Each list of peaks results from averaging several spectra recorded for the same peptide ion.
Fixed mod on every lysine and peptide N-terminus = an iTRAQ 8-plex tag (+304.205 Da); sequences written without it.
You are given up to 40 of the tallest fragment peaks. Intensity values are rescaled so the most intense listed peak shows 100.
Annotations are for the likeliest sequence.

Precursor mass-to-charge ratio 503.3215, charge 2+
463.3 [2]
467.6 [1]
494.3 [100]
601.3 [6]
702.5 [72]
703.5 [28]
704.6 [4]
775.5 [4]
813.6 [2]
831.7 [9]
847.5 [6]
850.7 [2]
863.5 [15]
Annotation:
831.7 b6
813.6 b6-18
463.3 a2
494.3 prec-18^2+
Top candidate: SVVLAGR (fairly high)
Modified residues: only the fixed ones; Monoisotopic mass: 1004.6285 Da; Cleavages seen: 1 of 6; Taxon: Arabidopsis thaliana; Residues the ladder does not order: S1-G6

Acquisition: The sample under study is from Arabidopsis thaliana. Fragmentation used: CID. Fragment m/z values are accurate only to about 0.5.